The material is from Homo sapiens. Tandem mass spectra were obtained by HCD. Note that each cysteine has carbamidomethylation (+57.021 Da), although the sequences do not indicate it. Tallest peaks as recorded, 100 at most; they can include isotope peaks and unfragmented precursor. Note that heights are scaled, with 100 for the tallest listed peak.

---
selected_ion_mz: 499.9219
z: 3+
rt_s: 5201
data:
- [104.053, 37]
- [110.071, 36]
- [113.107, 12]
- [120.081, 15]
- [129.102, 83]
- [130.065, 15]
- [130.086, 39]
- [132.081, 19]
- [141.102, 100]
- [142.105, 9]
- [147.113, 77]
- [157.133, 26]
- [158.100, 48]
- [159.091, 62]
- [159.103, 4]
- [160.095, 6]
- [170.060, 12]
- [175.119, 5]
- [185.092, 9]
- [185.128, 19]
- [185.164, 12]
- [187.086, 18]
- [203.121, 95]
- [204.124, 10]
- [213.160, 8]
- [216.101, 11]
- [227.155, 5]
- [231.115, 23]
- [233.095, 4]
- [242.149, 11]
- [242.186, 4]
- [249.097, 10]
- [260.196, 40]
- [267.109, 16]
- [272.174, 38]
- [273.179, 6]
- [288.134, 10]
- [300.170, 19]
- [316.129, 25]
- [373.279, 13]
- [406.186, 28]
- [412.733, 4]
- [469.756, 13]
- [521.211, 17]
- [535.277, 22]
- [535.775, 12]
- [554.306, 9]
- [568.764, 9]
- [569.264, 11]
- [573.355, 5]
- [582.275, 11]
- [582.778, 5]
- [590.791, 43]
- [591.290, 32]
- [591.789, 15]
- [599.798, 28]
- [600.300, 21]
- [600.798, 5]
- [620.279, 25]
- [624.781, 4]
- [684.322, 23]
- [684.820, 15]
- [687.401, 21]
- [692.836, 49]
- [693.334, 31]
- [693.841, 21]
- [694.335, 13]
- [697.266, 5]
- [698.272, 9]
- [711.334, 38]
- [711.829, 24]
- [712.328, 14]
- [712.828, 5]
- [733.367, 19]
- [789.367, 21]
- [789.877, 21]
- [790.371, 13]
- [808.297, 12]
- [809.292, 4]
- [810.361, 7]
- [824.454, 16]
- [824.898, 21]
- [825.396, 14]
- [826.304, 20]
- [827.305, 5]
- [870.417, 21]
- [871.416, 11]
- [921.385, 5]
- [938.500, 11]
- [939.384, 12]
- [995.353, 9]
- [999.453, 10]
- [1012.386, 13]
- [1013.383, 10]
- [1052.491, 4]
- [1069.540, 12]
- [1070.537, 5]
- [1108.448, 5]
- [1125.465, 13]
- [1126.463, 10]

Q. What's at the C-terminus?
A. Lysine, i.e. K.

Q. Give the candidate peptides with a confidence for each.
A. IWEMNHNAEILK, secure

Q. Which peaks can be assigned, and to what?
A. 147.113 y1+, 260.196 y2+, 373.279 y3+, 573.355 y5+, 687.401 y6+, 824.454 y7+, 412.733 y7++, 938.500 y8+, 469.756 y8++, 1069.540 y9+, 535.277 y9++, 599.798 y10++, 692.836 y11++, 300.170 b2+, 406.186 b6++, 1125.465 b9+, 129.102 y1-H2O+, 130.086 y1-NH3+, 242.186 y2-H2O+, 590.791 y10-H2O++, 684.322 y11-NH3++, 1108.448 b9-NH3+, 272.174 a2+, 104.053 imm M, 110.071 imm H, 159.091 imm W, 160.095 imm W isotope, 273.179 a2+ isotope, 535.775 y9++ isotope, 591.290 y10-H2O++ isotope, 591.789 y10-H2O++ 2nd isotope, 600.300 y10++ isotope, 600.798 y10++ 2nd isotope, 684.820 y11-NH3++ isotope, 693.334 y11++ isotope, 693.841 y11++ 2nd isotope, 1070.537 y9+ isotope, 1126.463 b9+ isotope

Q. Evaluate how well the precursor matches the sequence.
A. Calculation gives m/z 499.9221, hence an error of -0.5 ppm.